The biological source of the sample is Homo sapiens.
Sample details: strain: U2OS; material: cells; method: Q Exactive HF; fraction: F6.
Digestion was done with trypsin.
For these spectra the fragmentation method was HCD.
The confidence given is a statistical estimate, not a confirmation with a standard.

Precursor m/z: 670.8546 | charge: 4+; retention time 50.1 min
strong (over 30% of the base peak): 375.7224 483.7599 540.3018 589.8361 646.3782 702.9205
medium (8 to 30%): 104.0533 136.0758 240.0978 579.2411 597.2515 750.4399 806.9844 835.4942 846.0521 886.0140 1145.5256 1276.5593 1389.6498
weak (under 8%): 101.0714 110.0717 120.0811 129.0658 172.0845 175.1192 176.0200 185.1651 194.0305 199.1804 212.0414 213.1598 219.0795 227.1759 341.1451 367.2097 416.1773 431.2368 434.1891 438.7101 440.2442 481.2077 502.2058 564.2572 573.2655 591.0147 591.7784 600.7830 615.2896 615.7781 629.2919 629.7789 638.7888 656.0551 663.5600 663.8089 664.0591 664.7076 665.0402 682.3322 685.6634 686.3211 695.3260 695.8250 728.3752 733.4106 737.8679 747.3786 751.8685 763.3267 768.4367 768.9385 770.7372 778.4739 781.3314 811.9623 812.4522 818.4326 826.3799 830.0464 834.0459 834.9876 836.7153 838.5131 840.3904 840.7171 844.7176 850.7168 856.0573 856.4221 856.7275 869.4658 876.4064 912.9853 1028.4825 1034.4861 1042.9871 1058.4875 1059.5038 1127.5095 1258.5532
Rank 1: GSGYHLLQSDSMLLVLSEPGPARPR, 99%
Elemental formula: C117H190N34O36S | Monoisotopic mass: 2679.3803 Da | Cleavages seen: 15 of 24 | Neutral mass: 2679.389 Da
Peak assignments: y1 175.1192, y7 750.4399, y7 2+ 375.7224, y8 2+ 440.2442, y9 2+ 483.7599, y10 2+ 540.3018, y11 2+ 589.8361, y12 2+ 646.3782, y13 2+ 702.9205, y14 2+ 768.4367, y15 2+ 811.9623, y16 2+ 869.4658, y17 2+ 912.9853, b5 502.2058, b6 615.2896, b7 728.3752, b8 856.4221, b10 1058.4875, b11 1145.5256, b11 2+ 573.2655, b12 1276.5593, b12 2+ 638.7888, b13 1389.6498, b13 2+ 695.3260, b14 2+ 751.8685, y7-NH3 733.4106, y7-NH3 2+ 367.2097, y8-H2O 2+ 431.2368, b11-H2O 1127.5095, b11-H2O 2+ 564.2572, b12-H2O 1258.5532, b12-H2O 2+ 629.7789, b13-H2O 2+ 686.3211, int. LV-CO 185.1651, int. LL-CO 199.1804, int. LV 213.1598, int. SM 219.0795, int. LL 227.1759, immonium Q 101.0714, immonium M 104.0533, immonium H 110.0717, immonium Y 136.0758, b13 2+ isotope 695.8250, y14 2+ isotope 768.9385